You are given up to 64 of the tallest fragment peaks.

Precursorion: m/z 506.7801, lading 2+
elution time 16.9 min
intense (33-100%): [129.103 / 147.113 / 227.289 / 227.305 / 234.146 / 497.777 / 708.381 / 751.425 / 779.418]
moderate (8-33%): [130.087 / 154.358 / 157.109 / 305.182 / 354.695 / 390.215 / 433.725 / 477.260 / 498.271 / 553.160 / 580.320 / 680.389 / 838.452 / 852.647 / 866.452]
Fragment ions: 147.113: y(1) +K; 234.146: y(2) +S; 305.182: y(3) +A; 580.320: b(6); 708.381: b(7) +Q; 354.695: b(7)^2; 779.418: b(8) +A; 390.215: b(8)^2; 866.452: b(9) +S; 433.725: b(9)^2; 129.103: y(1)-H2O; 130.087: y(1)-NH3; 838.452: y(9)-H2O; 680.389: a(7); 751.425: a(8); 497.777: precursor-H2O^2; 498.271: precursor-NH3^2
ID: RPAPSAQASK
Assignment confidence: probable, 90%
Also possible: n/a
Modified residues: none | Formula: C42H73N15O14 | Precursor mass error: -0.5 ppm | Matched intensity: 72% | Backbone bonds with an ion: 4 of 9 | Stretches of unproven order: R1-A6

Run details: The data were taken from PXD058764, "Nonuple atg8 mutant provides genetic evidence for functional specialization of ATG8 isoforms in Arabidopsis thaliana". Organism(s): Arabidopsis thaliana. Recorded for this sample: strain: Col-0; material: seedlings, 7-day-old; extract: streptavidin pull-down of biotinylated proteins, on-bead trypsin digest. Protease: trypsin. Run on Orbitrap Exploris 480, fragmented with HCD.